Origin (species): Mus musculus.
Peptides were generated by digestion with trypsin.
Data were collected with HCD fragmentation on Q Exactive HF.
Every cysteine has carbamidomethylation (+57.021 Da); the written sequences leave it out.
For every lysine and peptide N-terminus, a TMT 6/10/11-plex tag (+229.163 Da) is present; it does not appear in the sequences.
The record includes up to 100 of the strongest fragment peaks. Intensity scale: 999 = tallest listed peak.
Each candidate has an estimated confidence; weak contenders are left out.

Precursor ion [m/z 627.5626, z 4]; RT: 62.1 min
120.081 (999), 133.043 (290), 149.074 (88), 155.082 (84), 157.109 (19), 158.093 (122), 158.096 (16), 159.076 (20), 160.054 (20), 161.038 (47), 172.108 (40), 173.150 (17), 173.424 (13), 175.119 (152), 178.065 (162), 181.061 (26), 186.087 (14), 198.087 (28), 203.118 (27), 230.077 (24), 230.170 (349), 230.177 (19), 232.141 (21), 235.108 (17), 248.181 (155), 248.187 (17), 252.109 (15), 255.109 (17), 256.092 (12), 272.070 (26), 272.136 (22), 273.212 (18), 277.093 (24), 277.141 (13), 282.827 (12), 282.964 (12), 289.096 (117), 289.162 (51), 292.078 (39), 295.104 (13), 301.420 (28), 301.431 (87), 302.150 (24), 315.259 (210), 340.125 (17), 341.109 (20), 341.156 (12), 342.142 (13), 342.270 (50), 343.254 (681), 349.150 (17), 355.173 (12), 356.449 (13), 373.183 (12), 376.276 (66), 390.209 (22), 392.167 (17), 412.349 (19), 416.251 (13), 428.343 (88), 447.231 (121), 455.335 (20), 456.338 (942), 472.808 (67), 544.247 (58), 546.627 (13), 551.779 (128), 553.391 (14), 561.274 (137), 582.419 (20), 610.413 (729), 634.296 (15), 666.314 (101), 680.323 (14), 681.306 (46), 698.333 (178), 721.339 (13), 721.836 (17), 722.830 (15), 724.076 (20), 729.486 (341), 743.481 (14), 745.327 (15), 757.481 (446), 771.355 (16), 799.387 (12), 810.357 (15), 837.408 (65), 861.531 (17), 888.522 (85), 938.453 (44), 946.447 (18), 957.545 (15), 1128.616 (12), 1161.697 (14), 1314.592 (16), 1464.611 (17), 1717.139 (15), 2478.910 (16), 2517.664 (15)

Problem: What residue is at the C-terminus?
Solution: R (arginine).

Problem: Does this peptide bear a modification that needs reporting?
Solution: Modifications to report: none.

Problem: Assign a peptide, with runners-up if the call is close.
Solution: IIPGFMCQGGDFTRHNGTGGR
Probability: 0.99
Alternatives: none

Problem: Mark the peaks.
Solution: 175.119 = y1+ | 232.141 = y2+ | 289.162 = y3+ | 390.209 = y4+ | 447.231 = y5+ | 561.274 = y6+ | 698.333 = y7+ | 551.779 = y10++ | 666.314 = y13++ | 810.357 = y15++ | 343.254 = b1+ | 456.338 = b2+ | 553.391 = b3+ | 610.413 = b4+ | 757.481 = b5+ | 888.522 = b6+ | 157.109 = y1-H2O+ | 158.093 = y1-NH3+ | 272.136 = y3-NH3+ | 373.183 = y4-NH3+ | 544.247 = y6-NH3+ | 680.323 = y7-H2O+ | 681.306 = y7-NH3+ | 341.156 = y7-NH3++ | 837.408 = y8-NH3+ | 938.453 = y9-NH3+ | 1314.592 = y13-NH3+ | 721.339 = y14-H2O++ | 721.836 = y14-NH3++ | 315.259 = a1+ | 428.343 = a2+ | 582.419 = a4+ | 729.486 = a5+ | 155.082 = int(PG) | 159.076 = int(GT) | 186.087 = int(QG) | 230.077 = int(GGD) | 252.109 = int(HN) | 289.096 = int(CQ) | 292.078 = int(MC) | 302.150 = int(PGF) | 120.081 = imm(F) | 133.043 = imm(C(cam)) | 230.170 = intact tag